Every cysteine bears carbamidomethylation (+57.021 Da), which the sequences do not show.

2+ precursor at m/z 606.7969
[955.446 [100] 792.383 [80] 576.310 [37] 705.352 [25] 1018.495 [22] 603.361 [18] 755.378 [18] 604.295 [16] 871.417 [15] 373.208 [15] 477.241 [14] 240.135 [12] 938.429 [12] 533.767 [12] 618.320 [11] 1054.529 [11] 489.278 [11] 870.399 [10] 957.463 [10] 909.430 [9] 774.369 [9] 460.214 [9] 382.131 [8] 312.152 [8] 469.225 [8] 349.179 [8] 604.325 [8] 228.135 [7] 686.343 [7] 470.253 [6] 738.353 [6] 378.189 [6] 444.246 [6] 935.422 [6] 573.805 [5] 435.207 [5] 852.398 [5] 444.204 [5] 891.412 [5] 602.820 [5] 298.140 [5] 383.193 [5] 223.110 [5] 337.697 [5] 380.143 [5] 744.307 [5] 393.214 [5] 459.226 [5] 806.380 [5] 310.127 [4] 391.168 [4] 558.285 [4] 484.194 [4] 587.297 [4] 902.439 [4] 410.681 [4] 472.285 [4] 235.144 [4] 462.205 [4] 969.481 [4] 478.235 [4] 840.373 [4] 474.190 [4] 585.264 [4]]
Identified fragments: {"internal VQ": 228.135, "b3-H2O+": 240.135, "y3+": 349.179, "internal YSE": 380.143, "y4-H2O+": 459.226, "y4-NH3+": 460.214, "y8-H2O++": 469.225, "y4+": 477.241, "y5+": 576.310, "y6+": 705.352, "y7-H2O+": 774.369, "y7+": 792.383, "y8-NH3+": 938.429, "y8+": 955.446}
Best match: ASVYSEVQSSR (confident, 99%)
Modified residues: none
Monoisotopic mass: 1211.5782 Da
Precursor error: +0.8 ppm
Share of listed intensity explained: 47%
Residues whose order the peaks leave open: A1-V3, S9-R11
Likely co-fragmented peptide: FPVDHEINSR, 2+, precursor 607.30. Ions: y4+ 489.278, y5+ 618.320, y6+ 755.378, y7+ 870.399

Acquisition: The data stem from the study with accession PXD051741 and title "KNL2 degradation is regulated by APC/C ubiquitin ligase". Species sampled: Arabidopsis thaliana. Experimental condition: extract: IgG bead affinity purification, in-gel tryptic digest. Enzyme used for proteolysis: trypsin. Which instrument? maXis.